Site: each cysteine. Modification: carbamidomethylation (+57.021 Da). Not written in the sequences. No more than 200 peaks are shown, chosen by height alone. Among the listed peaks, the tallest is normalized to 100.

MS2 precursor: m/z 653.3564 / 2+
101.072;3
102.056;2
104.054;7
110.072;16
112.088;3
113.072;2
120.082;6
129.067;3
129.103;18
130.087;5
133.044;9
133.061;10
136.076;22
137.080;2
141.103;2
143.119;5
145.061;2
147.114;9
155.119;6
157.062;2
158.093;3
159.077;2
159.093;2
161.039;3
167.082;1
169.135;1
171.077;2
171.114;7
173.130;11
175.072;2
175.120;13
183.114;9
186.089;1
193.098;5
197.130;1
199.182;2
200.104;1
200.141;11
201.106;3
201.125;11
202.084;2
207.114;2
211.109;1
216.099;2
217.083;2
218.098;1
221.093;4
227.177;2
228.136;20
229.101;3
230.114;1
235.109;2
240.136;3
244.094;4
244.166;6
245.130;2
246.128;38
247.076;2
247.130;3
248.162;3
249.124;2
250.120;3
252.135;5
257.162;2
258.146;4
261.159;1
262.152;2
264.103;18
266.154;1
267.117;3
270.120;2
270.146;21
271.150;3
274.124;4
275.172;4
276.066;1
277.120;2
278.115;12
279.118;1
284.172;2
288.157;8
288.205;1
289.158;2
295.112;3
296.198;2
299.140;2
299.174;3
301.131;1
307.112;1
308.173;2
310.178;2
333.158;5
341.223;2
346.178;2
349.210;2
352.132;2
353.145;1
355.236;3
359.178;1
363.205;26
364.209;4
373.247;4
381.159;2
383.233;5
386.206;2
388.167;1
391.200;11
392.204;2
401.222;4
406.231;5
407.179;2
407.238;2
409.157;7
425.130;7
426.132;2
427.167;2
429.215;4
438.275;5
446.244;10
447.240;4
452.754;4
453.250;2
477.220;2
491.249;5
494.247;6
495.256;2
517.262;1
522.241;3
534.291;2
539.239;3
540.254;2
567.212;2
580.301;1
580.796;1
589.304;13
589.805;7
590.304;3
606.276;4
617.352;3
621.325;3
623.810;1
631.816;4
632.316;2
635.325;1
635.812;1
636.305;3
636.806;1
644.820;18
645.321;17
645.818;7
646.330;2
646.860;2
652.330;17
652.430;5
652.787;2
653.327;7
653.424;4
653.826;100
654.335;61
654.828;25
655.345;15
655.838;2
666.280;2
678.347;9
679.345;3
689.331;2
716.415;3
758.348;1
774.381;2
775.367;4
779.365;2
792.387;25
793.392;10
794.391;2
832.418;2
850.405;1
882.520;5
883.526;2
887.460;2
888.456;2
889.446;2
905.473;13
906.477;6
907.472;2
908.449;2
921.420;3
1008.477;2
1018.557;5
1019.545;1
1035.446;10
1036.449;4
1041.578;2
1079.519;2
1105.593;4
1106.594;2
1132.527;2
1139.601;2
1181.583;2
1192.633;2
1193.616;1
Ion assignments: 792.387 is y8; 270.146 is b3-H2O; 129.103 is y1-H2O; 905.473 is y9; 173.130 is a2; 201.125 is b2; 793.392 is y8 isotope; 147.114 is y1; 183.114 is b2-H2O; 678.347 is y7; 288.157 is b3; 906.477 is y9 isotope; 406.231 is y4; 130.087 is y1-NH3; 383.233 is b4-H2O; 1018.557 is y10; 1105.593 is y11; 775.367 is y8-NH3; 101.072 is immonium Q; 271.150 is b3-H2O isotope; 679.345 is y7 isotope; 248.162 is y2; 621.325 is y6; 794.391 is y8 2nd isotope; 341.223 is int(LIN); 1106.594 is y11 isotope; 774.381 is y8-H2O; 1192.633 is y12; 289.158 is b3 isotope; 888.456 is y9-NH3; 407.238 is y4 isotope; 534.291 is y5; 887.460 is y9-H2O; 349.210 is y3; 517.262 is y5-NH3
Putative peptide: LSSLINGSQGTTK (prob. 99%)
Modifications: none | Error: +3.6 ppm | Bond coverage: 12 of 12 | From protein: Protein-serine/threonine kinase (PDK2, A0A1D8PTU9) | Residues: 284-296 | Protein's organism: Candida albicans | Observed mass: 1304.698 Da | Order taken from the database: none
Likely interfering peptide: NLASAALVCHHN/2 at m/z 653.82, with 133.061 is y1; 228.136 is b2; 270.120 is y2; 299.174 is b3; 386.206 is b4; 407.179 is y3; 567.212 is y4; 666.280 is y5; 779.365 is y6; 850.405 is y7; 1008.477 is y9; 1079.519 is y10

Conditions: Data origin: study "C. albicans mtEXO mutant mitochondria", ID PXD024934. The sample derives from Candida albicans. Recorded for this sample: material: isolated mitochondria; extract: FASP trypsin digest. Digest: trypsin. Measured on LTQ Orbitrap Elite (HCD).